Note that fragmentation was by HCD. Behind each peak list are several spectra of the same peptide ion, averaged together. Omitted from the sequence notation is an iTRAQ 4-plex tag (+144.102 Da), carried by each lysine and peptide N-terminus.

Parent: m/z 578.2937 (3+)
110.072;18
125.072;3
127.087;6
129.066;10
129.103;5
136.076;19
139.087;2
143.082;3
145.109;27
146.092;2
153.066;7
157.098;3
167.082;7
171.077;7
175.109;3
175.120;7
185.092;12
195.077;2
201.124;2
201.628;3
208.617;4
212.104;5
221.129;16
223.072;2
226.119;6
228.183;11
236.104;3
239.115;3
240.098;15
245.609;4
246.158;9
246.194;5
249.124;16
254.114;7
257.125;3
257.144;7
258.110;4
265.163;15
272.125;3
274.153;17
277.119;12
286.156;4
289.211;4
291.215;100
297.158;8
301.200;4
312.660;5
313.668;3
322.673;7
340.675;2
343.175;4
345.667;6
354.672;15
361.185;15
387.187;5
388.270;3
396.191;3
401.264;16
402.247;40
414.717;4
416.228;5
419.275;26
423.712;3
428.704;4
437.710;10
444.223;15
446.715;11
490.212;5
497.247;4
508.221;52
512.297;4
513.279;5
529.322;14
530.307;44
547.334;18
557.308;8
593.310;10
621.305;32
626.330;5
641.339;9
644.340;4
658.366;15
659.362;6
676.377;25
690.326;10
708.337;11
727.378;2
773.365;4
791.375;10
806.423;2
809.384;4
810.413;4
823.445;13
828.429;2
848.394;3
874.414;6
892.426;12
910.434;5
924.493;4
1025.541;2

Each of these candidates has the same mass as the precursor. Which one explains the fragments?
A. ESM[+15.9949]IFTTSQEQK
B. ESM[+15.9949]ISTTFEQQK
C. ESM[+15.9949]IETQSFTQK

Final answer: B, ESM[+15.9949]ISTTFEQQK. The b and y ions that match come to 7 for A, 15 for B and 6 for C.

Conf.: 99%
Marked peaks: [(145.109, "intact tag"), (201.124, "int(IS)"), (201.628, "y2-NH3(2+)"), (221.129, "int(TF-CO)"), (240.098, "int(EQ-H2O)"), (246.158, "a1"), (249.124, "int(TF)"), (257.125, "int(QQ)"), (258.110, "int(EQ)"), (274.153, "b1"), (277.119, "int(FE)"), (291.215, "y1"), (343.175, "b2-H2O"), (361.185, "b2"), (401.264, "y2-H2O"), (402.247, "y2-NH3"), (419.275, "y2"), (444.223, "b3-CH4SO"), (490.212, "b3-H2O"), (508.221, "b3"), (513.279, "y7(2+)"), (529.322, "y3-H2O"), (530.307, "y3-NH3"), (547.334, "y3"), (557.308, "b4-CH4SO"), (593.310, "a4"), (621.305, "b4"), (644.340, "b5-CH4SO"), (658.366, "y4-H2O"), (659.362, "y4-H2O M+1"), (676.377, "y4"), (690.326, "b5-H2O"), (708.337, "b5"), (791.375, "b6-H2O"), (806.423, "y5-NH3"), (809.384, "b6"), (823.445, "y5"), (892.426, "b7-H2O"), (910.434, "b7"), (924.493, "y6"), (1025.541, "y7")]